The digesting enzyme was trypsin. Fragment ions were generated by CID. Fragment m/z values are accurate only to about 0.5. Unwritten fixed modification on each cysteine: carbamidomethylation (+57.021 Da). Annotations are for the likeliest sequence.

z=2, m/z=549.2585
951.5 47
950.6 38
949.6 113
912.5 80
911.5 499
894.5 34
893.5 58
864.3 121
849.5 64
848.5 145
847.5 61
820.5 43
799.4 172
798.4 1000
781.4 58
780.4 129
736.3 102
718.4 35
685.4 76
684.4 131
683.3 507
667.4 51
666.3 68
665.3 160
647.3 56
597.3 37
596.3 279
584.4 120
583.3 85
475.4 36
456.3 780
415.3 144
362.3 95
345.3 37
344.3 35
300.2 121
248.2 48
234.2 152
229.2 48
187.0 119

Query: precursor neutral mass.
Neutral mass: 1096.502 Da; formula: (m/z − 1.00728) × 2.

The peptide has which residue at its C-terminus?
That is lysine (K).

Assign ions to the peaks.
[(234.2, "y2 +SK"), (362.3, "y3 +Q"), (596.3, "y5 +YA"), (683.3, "y6 +S"), (798.4, "y7 +D"), (911.5, "y8 +I"), (456.3, "y8^2+"), (187.0, "b2 +GE"), (300.2, "b3 +I"), (665.3, "b6 +DSY"), (736.3, "b7 +A"), (864.3, "b8 +Q"), (951.5, "b9 +S"), (344.3, "y3-18"), (345.3, "y3-17"), (780.4, "y7-18"), (893.5, "y8-18"), (647.3, "b6-18"), (718.4, "b7-18"), (415.3, "b4 or y4-18"), (597.3, "y5 isotope"), (684.4, "y6 isotope"), (799.4, "y7 isotope"), (912.5, "y8 isotope")]

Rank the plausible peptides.
GEIDSYAQSK
Reliability: 99%